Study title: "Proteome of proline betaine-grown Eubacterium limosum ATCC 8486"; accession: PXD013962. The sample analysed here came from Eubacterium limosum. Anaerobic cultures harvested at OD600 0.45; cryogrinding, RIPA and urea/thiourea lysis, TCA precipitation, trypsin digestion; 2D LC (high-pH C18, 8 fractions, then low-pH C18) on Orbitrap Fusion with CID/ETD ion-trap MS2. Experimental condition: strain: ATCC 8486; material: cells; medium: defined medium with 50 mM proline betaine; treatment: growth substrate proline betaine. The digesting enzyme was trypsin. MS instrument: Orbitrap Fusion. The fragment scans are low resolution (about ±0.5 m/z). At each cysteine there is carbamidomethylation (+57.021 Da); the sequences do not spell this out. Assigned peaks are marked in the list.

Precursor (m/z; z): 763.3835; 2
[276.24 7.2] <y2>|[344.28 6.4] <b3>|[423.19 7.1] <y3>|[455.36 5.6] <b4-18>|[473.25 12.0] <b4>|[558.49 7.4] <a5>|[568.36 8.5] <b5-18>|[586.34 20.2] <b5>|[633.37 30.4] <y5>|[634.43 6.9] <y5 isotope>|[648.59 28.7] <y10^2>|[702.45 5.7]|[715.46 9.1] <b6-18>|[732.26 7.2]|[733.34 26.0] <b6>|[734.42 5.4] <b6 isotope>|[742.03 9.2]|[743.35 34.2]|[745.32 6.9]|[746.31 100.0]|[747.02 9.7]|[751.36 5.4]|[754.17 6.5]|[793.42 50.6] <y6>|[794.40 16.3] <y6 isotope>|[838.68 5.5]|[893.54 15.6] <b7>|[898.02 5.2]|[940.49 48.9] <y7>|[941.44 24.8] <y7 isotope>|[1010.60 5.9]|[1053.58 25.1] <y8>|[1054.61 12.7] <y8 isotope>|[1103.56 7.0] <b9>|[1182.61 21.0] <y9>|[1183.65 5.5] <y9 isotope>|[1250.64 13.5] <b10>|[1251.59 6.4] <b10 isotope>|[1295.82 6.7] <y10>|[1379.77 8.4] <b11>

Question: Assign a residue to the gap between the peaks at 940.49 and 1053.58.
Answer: Between the peaks lies a gap of 113.09, matching leucine or isoleucine (L/I), for which the residue mass is 113.08.

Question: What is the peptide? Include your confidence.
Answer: TEIELFCPLFEK
How sure: almost certain, 99%

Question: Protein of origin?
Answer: Uncharacterized protein (B2M23_10165, A0AAC9QUF8), residues 70 to 81.

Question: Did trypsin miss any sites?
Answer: None present.

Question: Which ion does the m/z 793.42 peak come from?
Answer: Ion y6 is the peak at m/z 793.42: the last 6 residues (CPLFEK), charge 1+.

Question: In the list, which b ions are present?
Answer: b3, b4, b5, b6, b7, b9, b10 and b11.